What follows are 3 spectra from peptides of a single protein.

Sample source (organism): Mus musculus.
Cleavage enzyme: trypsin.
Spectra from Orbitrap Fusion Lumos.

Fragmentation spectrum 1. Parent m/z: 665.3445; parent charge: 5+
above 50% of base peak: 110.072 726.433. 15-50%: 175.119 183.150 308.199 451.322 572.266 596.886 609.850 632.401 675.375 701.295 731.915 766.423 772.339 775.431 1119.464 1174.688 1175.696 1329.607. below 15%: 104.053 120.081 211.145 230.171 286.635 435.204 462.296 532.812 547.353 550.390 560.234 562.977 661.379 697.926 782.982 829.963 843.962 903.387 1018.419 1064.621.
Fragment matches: {"110.072": "immonium H", "775.431": "b11^2", "675.375": "b9^2", "183.150": "PI-CO internal", "609.850": "b8^2", "572.266": "y4", "1119.464": "y9", "1329.607": "y11", "766.423": "b11-H2O^2", "308.199": "PPI internal", "772.339": "y6", "731.915": "b10^2", "175.119": "y1", "701.295": "y5", "843.962": "b12^2", "104.053": "immonium M", "211.145": "PI internal", "286.635": "y4^2", "903.387": "y7", "1018.419": "y8", "532.812": "b6^2", "435.204": "y3", "562.977": "b12^3", "1064.621": "b6", "120.081": "immonium F", "560.234": "y9^2"}
First choice: (tmtpro)-RINFQTPGMLSHPPIPITDMAEHMER (confident, 99%)

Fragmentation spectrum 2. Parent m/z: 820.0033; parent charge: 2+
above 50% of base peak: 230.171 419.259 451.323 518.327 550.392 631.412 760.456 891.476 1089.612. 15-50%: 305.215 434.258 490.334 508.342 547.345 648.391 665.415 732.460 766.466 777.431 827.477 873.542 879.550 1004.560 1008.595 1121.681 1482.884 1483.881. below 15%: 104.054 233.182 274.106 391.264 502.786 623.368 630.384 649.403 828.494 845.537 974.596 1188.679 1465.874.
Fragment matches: {"760.456": "b4", "419.259": "b1", "451.323": "y1", "518.327": "b2", "550.392": "y2", "1089.612": "b7", "631.412": "b3", "490.334": "a2", "873.542": "b5", "648.391": "y3-NH3", "305.215": "tag ion", "766.466": "y4", "879.550": "y5", "665.415": "y3", "1008.595": "y6", "1121.681": "y7", "732.460": "a4", "1188.679": "b8", "974.596": "b6", "391.264": "a1"}
First choice: (tmtpro)-NVLELTDVK(tmtpro) (confident, 99%)
Likely interfering peptide: (tmtpro)-EITENLMATGDLDQDGK(tmtpro) [z=3] - y2 508.342, b2 547.345, y3 623.368, b4 777.431, b5 891.476, b6 1004.560

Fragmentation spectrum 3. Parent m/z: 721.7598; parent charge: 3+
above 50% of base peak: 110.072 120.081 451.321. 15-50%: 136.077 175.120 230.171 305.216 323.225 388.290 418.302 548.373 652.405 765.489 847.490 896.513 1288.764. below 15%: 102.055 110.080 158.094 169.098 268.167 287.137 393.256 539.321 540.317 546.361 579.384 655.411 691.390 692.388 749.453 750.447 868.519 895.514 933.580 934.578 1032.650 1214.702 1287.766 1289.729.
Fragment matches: {"110.072": "immonium H", "120.081": "immonium F", "451.321": "y1", "765.489": "b4", "305.216": "tag ion", "652.405": "b3", "539.321": "b2", "750.447": "y4", "1032.650": "b7", "579.384": "y2", "691.390": "y10-NH3^2", "268.167": "PAV internal", "934.578": "b6+i", "933.580": "b6", "169.098": "PA internal"}
First choice: (tmtpro)-FSILPAVFHPGNQK(tmtpro) (confident, 99%)

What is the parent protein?
Receptor-type tyrosine-protein phosphatase S (Ptprs, B0V2N1).